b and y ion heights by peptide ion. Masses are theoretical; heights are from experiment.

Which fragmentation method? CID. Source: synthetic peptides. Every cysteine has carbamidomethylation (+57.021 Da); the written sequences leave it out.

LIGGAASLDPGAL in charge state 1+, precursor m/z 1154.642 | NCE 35
mz 357.21 y 50 ann y4
mz 412.26 y 20 ann b5
mz 472.24 y 40 ann y5
mz 483.29 y 60 ann b6
mz 570.32 y 60 ann b7
mz 672.36 y 40 ann y7
mz 683.41 y 90 ann b8
mz 743.39 y 40 ann y8
mz 798.44 y 1000 ann b9
mz 871.45 y 20 ann y10
mz 895.49 y 10 ann b10
mz 928.47 y 120 ann y11
mz 952.51 y 70 ann b11
mz 1023.55 y 410 ann b12
mz 1041.56 y 10 ann y12

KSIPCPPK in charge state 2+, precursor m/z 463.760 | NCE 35
mz 216.13 y 30 ann b2
mz 244.17 y 20 ann y2
mz 293.65 y 90 ann b5++
mz 299.65 y 50 ann y5++
mz 329.22 y 130 ann b3
mz 341.22 y 210 ann y3
mz 342.18 y 50 ann b6++
mz 356.20 y 40 ann y6++
mz 501.25 y 30 ann y4
mz 586.30 y 80 ann b5
mz 598.30 y 900 ann y5
mz 683.35 y 10 ann b6
mz 711.39 y 220 ann y6
mz 780.41 y 60 ann b7
mz 798.42 y 1000 ann y7

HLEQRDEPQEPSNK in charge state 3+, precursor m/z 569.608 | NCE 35
mz 223.12 y 160 ann y4++
mz 251.15 y 370 ann b2
mz 261.16 y 40 ann y2
mz 348.19 y 20 ann y3
mz 380.19 y 60 ann b3
mz 390.19 y 230 ann b6++
mz 400.20 y 70 ann y7++
mz 445.24 y 580 ann y4
mz 454.71 y 450 ann b7++
mz 503.24 y 40 ann b8++
mz 508.25 y 20 ann b4
mz 574.28 y 20 ann y5
mz 600.29 y 20 ann y10++
mz 631.79 y 810 ann b10++
mz 664.35 y 400 ann b5
mz 680.32 y 50 ann b11++
mz 702.34 y 20 ann y6
mz 723.83 y 180 ann b12++
mz 728.84 y 790 ann y12++
mz 779.38 y 60 ann b6
mz 780.86 y 180 ann b13++
mz 785.38 y 1000 ann y13++
mz 799.39 y 260 ann y7
mz 908.42 y 150 ann b7
mz 928.44 y 70 ann y8
mz 1133.53 y 20 ann b9
mz 1262.58 y 50 ann b10

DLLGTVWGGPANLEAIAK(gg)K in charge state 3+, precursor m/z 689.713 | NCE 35
mz 229.12 y 130 ann b2
mz 342.20 y 110 ann b3
mz 389.25 y 30 ann y2
mz 399.22 y 40 ann b4
mz 443.77 y 20 ann y7++
mz 460.29 y 70 ann y3
mz 500.27 y 70 ann b5
mz 536.31 y 10 ann y9++
mz 573.37 y 50 ann y4
mz 584.84 y 60 ann y10++
mz 599.34 y 180 ann b6
mz 641.86 y 300 ann y12++
mz 644.41 y 70 ann y5
mz 734.90 y 1000 ann y13++
mz 773.45 y 60 ann y6
mz 784.43 y 350 ann y14++
mz 785.42 y 380 ann b7
mz 834.96 y 320 ann y15++
mz 842.44 y 70 ann b8
mz 863.47 y 640 ann y16++
mz 886.54 y 10 ann y7
mz 899.46 y 10 ann b9
mz 920.01 y 340 ann y17++

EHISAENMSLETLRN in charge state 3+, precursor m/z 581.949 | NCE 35
mz 267.11 y 10 ann b2
mz 289.16 y 60 ann y2
mz 334.16 y 20 ann b6++
mz 373.21 y 30 ann y6++
mz 380.19 y 10 ann b3
mz 402.25 y 80 ann y3
mz 416.73 y 10 ann y7++
mz 456.70 y 30 ann b8++
mz 482.25 y 30 ann y8++
mz 500.21 y 90 ann b9++
mz 503.29 y 170 ann y4
mz 538.26 y 180 ann b5
mz 539.27 y 40 ann y9++
mz 556.76 y 90 ann b10++
mz 603.79 y 20 ann y10++
mz 621.28 y 90 ann b11++
mz 632.34 y 160 ann y5
mz 671.80 y 60 ann b12++
mz 728.34 y 90 ann b13++
mz 745.42 y 50 ann y6
mz 781.35 y 30 ann b7
mz 806.39 y 1000 ann b14++
mz 807.90 y 120 ann y14++
mz 832.45 y 50 ann y7
mz 912.39 y 20 ann b8
mz 963.49 y 20 ann y8
mz 999.42 y 20 ann b9
mz 1112.50 y 20 ann b10

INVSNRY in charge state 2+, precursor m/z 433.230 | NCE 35
mz 182.08 y 526 ann y1
mz 228.13 y 737 ann b2
mz 319.67 y 53 ann y5++
mz 327.20 y 342 ann b3
mz 342.69 y 263 ann b6++
mz 376.69 y 53 ann y6++
mz 414.23 y 105 ann b4
mz 452.23 y 158 ann y3
mz 539.26 y 842 ann y4
mz 638.33 y 1000 ann y5
mz 684.38 y 290 ann b6
mz 752.37 y 184 ann y6

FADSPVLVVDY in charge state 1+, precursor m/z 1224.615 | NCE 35
mz 421.17 y 20 ann b4
mz 608.33 y 40 ann y5
mz 617.29 y 110 ann b6
mz 707.40 y 10 ann y6
mz 730.38 y 200 ann b7
mz 804.45 y 130 ann y7
mz 829.45 y 910 ann b8
mz 891.48 y 50 ann y8
mz 928.51 y 1000 ann b9
mz 1006.51 y 10 ann y9
mz 1043.54 y 600 ann b10

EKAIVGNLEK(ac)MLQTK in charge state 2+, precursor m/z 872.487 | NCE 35
mz 248.16 y 10 ann y2
mz 258.14 y 40 ann b2
mz 329.18 y 140 ann b3
mz 356.70 y 30 ann b7++
mz 376.22 y 50 ann y3
mz 413.25 y 30 ann b8++
mz 442.27 y 90 ann b4
mz 489.30 y 130 ann y4
mz 541.33 y 80 ann b5
mz 562.82 y 20 ann b10++
mz 573.81 y 30 ann y9++
mz 598.36 y 40 ann b6
mz 602.32 y 40 ann y10++
mz 620.34 y 170 ann y5
mz 628.34 y 30 ann b11++
mz 651.86 y 60 ann y11++
mz 684.88 y 90 ann b12++
mz 708.40 y 40 ann y12++
mz 712.40 y 50 ann b7
mz 743.92 y 50 ann y13++
mz 748.91 y 30 ann b13++
mz 790.45 y 300 ann y6
mz 799.43 y 70 ann b14++
mz 807.97 y 140 ann y14++
mz 825.48 y 120 ann b8
mz 919.49 y 260 ann y7
mz 954.53 y 60 ann b9
mz 1032.58 y 160 ann y8
mz 1124.63 y 70 ann b10
mz 1146.62 y 190 ann y9
mz 1203.64 y 1000 ann y10
mz 1255.67 y 90 ann b11
mz 1302.71 y 700 ann y11
mz 1368.76 y 150 ann b12
mz 1415.79 y 400 ann y12
mz 1486.83 y 230 ann y13
mz 1496.81 y 70 ann b13
mz 1597.86 y 40 ann b14

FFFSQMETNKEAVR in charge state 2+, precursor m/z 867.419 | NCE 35
mz 274.19 y 30 ann y2
mz 295.14 y 140 ann b2
mz 345.22 y 200 ann y3
mz 442.21 y 90 ann b3
mz 473.75 y 20 ann y8++
mz 474.27 y 200 ann y4
mz 529.24 y 50 ann b4
mz 539.27 y 30 ann y9++
mz 602.36 y 150 ann y5
mz 603.30 y 120 ann y10++
mz 630.79 y 10 ann b10++
mz 646.82 y 390 ann y11++
mz 657.30 y 90 ann b5
mz 695.31 y 40 ann b11++
mz 716.40 y 240 ann y6
mz 720.35 y 1000 ann y12++
mz 730.83 y 10 ann b12++
mz 780.36 y 40 ann b13++
mz 788.34 y 90 ann b6
mz 793.89 y 280 ann y13++
mz 817.45 y 620 ann y7
mz 917.39 y 40 ann b7
mz 946.50 y 630 ann y8
mz 1018.43 y 30 ann b8
mz 1077.54 y 840 ann y9
mz 1132.48 y 30 ann b9
mz 1205.59 y 230 ann y10
mz 1260.57 y 40 ann b10
mz 1292.63 y 320 ann y11
mz 1389.61 y 140 ann b11
mz 1439.69 y 150 ann y12
mz 1460.65 y 40 ann b12
mz 1559.72 y 160 ann b13

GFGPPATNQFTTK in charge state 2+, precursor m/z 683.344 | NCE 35
mz 248.16 y 10 ann y2
mz 262.12 y 20 ann b3
mz 349.21 y 40 ann y3
mz 359.17 y 30 ann b4
mz 496.28 y 40 ann y4
mz 504.26 y 50 ann y9++
mz 527.26 y 80 ann b6
mz 552.79 y 870 ann y10++
mz 581.30 y 1000 ann y11++
mz 624.34 y 30 ann y5
mz 628.31 y 30 ann b7
mz 654.83 y 40 ann y12++
mz 738.38 y 80 ann y6
mz 839.43 y 130 ann y7
mz 870.41 y 20 ann b9
mz 910.46 y 50 ann y8
mz 1007.52 y 230 ann y9
mz 1017.48 y 20 ann b10
mz 1104.57 y 40 ann y10
mz 1118.53 y 20 ann b11
mz 1161.59 y 40 ann y11
mz 1219.57 y 10 ann b12